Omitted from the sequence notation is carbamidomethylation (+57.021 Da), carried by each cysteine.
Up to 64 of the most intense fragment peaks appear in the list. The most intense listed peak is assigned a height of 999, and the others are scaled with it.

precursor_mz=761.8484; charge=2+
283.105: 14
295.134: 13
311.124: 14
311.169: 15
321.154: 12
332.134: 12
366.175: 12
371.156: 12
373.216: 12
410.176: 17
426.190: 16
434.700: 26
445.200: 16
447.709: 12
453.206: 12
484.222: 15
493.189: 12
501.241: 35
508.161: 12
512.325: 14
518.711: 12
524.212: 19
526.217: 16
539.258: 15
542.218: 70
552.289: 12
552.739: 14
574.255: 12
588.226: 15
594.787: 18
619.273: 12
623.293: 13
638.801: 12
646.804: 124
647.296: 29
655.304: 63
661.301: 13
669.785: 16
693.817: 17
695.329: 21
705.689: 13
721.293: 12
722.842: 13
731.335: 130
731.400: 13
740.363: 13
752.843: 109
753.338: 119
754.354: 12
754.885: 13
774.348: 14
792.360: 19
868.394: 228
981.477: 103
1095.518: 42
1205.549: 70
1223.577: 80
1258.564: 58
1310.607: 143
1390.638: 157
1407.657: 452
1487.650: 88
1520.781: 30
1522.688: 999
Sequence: DPSQNIHTEYYR (99%)
Formula: C66H95N19O23 | Calculated monoisotopic mass: 1521.6848 Da | Explained intensity: 81% | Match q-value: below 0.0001
Peaks accounted for: y2-NH3 at 321.154, y6-NH3(2+) at 426.190, y6(2+) at 434.700, y3-NH3 at 484.222, y3 at 501.241, b5-H2O at 524.212, y8-H2O(2+) at 539.258, b5 at 542.218, y10-H2O(2+) at 646.804, y10-NH3(2+) at 647.296, b6 at 655.304, y11-H2O(2+) at 695.329, y5 at 731.335, p-H2O(2+) at 752.843, p-NH3(2+) at 753.338, b7-H2O at 774.348, b7 at 792.360, y6 at 868.394, y7 at 981.477, y8 at 1095.518, y9 at 1223.577, y10 at 1310.607, y11-NH3 at 1390.638, y11 at 1407.657, p at 1522.688

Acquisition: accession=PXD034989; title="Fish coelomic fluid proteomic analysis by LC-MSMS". The protease here was trypsin. Which instrument? timsTOF Pro.